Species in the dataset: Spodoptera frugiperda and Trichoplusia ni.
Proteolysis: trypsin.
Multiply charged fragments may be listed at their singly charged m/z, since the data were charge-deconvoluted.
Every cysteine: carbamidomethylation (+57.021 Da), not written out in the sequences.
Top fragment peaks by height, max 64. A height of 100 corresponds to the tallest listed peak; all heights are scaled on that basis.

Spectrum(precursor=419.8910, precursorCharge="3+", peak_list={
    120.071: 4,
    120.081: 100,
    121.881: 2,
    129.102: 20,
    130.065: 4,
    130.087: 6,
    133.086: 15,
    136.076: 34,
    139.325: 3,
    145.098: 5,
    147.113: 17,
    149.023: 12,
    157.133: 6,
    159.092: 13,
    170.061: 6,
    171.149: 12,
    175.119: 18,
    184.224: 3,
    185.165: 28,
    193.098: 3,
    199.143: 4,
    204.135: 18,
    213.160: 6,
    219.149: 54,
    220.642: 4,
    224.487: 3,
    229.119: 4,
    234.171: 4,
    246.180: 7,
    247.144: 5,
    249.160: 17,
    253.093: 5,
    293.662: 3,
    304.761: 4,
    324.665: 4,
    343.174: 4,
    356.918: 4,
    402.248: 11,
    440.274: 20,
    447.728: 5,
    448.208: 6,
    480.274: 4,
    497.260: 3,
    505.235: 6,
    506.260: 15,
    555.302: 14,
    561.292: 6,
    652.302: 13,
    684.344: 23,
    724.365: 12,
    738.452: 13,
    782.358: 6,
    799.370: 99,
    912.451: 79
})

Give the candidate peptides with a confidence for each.
FVVLN(deam)EDHKR (confidence 99%)

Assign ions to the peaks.
175.119 -> y1; 440.274 -> y3; 220.642 -> y3++; 555.302 -> y4; 684.344 -> y5; 799.370 -> y6; 912.451 -> y7; 506.260 -> y8++; 247.144 -> b2; 447.728 -> y7-H2O++; 497.260 -> y8-H2O++; 219.149 -> a2; 171.149 -> int VV-CO; 185.165 -> int VL-CO; 199.143 -> int VV; 213.160 -> int VL; 229.119 -> int LN(deam); 253.093 -> int DH; 120.081 -> F immonium

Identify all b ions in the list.
b2.

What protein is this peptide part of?
Flavin reductase (NADPH) (LOC113504959, A0A7E5WRL5, Trichoplusia ni), residues 125 to 134.